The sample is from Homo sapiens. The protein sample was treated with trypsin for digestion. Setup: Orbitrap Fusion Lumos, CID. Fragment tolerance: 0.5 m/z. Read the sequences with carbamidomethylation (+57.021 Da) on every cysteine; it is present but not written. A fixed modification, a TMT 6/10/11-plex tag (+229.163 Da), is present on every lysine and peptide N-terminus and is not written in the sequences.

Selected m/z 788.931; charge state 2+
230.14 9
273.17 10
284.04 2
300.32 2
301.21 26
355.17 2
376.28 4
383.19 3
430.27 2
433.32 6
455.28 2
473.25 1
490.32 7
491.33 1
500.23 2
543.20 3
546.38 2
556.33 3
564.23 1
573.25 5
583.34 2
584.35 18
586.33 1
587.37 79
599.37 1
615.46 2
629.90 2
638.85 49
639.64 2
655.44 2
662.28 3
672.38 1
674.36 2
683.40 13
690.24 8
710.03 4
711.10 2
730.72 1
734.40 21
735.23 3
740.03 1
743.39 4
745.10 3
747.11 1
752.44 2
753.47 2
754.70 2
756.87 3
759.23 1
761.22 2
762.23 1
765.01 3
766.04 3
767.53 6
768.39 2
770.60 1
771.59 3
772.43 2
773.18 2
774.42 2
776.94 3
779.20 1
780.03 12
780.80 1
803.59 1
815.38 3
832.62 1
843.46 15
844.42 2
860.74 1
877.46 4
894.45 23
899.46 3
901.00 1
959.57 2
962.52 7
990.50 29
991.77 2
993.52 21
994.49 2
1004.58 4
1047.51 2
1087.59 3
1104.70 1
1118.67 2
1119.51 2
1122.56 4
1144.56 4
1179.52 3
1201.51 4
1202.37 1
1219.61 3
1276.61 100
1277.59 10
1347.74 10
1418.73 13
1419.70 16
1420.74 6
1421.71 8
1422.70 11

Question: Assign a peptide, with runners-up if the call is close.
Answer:
1. APGEVCFPGGK [near certain]

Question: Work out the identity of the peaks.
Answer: y10 1276.61 | y4 587.37 | y10 2+ 638.85 | b7 990.50 | b1 301.21 | y6 894.45 | y5 734.40 | y7 993.52 | b4 584.35 | b6 843.46 | b5 683.40 | parent-H2O 2+ 780.03 | a1 273.17 | y10 13C 1277.59 | a7 962.52 | y3 490.32 | y2 433.32 | y1 376.28 | y6-NH3 877.46 | y8 1122.56 | b9 1144.56 | b10 1201.51 | a4 556.33 | y9 1179.52 | b8 1087.59 | y5 13C 735.23 | a6 815.38 | a5 655.44 | y7 13C 994.49 | b3 455.28 | b6 13C 844.42 | b10 13C 1202.37 | y3 13C 491.33

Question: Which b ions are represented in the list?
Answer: b1, b3, b4, b5, b6, b7, b8, b9 and b10.